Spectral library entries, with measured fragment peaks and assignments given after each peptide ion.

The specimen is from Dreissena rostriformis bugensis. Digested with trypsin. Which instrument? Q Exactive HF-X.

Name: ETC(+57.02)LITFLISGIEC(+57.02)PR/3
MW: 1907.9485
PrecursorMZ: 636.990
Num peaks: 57
103.893 4
120.081 27 immonium F
120.665 5
123.589 4
129.102 11
133.043 10 immonium C(cam)
136.075 8
140.931 4
143.118 5
147.131 4
173.130 5
175.119 7 y1
185.091 4
199.181 4
234.108 6
234.149 5
243.135 6 internal IE
249.124 9 internal TF
255.145 13 y2-NH3
272.172 16 y2
274.122 6 internal C(+57.02)L
291.825 4
301.521 10
324.386 4
355.107 10
362.210 5 internal ITF
373.119 12 b3-H2O
391.128 8 b3
392.834 4
393.402 4
410.199 10
410.255 6
415.182 5
432.146 5
432.200 22 y3
470.243 5
486.202 9 b4-H2O
488.254 4 internal TC(+57.02)LI
504.212 7 b4
561.244 35 y4
599.281 9 b5-H2O
617.294 9 b5
674.330 16 y5
676.328 6
682.330 6
683.328 8
700.334 15 b6-H2O
731.349 57 y6
735.859 6
779.377 6
801.360 6 y7-NH3
818.381 100 y7
829.397 8
847.400 13 b7-H2O
865.413 8 b7
931.456 25 y8
932.472 15
How sure: 99%